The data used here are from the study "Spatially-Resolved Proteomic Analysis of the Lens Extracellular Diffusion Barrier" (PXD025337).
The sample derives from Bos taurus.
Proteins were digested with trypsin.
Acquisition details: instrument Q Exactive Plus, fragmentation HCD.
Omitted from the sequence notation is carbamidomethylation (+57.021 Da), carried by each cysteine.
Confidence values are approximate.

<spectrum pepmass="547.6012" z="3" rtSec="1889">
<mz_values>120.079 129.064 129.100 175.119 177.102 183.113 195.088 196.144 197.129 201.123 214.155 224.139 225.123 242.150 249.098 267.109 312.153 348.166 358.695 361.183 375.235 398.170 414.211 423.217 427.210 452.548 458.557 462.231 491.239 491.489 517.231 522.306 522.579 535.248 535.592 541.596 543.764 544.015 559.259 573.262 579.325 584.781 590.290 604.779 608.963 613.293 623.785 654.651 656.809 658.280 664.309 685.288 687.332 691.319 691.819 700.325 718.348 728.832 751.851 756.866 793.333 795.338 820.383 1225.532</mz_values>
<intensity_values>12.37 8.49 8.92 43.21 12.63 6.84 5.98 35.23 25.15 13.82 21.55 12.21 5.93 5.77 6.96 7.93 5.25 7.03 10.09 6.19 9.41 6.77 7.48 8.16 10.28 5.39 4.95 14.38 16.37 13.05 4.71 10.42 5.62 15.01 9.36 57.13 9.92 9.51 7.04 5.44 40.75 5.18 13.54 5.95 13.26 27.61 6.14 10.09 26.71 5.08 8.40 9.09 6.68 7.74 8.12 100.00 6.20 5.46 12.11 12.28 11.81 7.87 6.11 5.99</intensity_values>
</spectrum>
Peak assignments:
y1 +R 175.12
y3 +AD 361.18
y4 +T 462.23
y5 +Q 590.29
y6 +Q 718.35
y9++ +SE(na)I 535.25
y10++ +V 584.78
y11++ +G 613.29
y12++ +S 656.81
y13++ +S 700.33
y14++ +L 756.87
b2 +QL 242.15
y5-NH3 573.26
y11-NH3++ 604.78
y13-H2O++ 691.32
b2-H2O 224.14
b2-NH3 225.12
b3-NH3 312.15
b8-NH3 793.33
a2 214.16
precursor-H2O+++ 541.60
internal-LS-H2O 183.11
internal-LS 201.12
y13-H2O++ iso1 691.82
First choice: QLSSGVSEIQQTADR + a sodium ion in place of a proton (+21.982 Da) (site open)
Reliability: fairly high, 90%
Protein match: Heat shock protein beta-1 (HSPB1, Q3T149); Protein positions: 76-90; Measured neutral mass: 1639.782 Da